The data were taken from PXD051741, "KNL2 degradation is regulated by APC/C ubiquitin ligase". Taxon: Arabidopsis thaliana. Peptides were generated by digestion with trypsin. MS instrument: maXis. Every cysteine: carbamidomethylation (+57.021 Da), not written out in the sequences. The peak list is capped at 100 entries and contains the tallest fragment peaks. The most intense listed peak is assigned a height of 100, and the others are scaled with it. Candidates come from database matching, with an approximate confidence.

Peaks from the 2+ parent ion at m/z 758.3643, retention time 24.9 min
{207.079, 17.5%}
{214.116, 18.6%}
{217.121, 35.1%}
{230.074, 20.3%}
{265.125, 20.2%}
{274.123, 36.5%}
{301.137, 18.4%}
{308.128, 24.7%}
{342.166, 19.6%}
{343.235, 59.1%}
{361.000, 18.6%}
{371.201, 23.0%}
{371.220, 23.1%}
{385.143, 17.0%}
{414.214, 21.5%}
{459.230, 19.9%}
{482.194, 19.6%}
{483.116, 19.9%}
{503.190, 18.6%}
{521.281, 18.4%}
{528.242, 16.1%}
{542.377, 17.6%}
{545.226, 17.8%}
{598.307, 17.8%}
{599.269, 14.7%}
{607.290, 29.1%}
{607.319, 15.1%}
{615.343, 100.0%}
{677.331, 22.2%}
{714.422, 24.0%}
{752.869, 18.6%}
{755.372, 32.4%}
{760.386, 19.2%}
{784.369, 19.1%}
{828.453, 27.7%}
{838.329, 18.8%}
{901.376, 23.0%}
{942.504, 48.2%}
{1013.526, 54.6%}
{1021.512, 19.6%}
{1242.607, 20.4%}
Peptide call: LCNDANNVSNAPVK - 0.99
Modifications: only the fixed ones | Chemical formula: C61H102N20O23S | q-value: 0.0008 | Measured neutral mass: 1514.714 Da | Stretches of unproven order: L1-C2, N3-D4, S9-A11, P12-K14
Marked peaks: 274.123 is b2; 343.235 is y3; 503.190 is b4; 615.343 is y6; 714.422 is y7; 828.453 is y8; 901.376 is b8; 942.504 is y9; 1013.526 is y10; 1242.607 is y12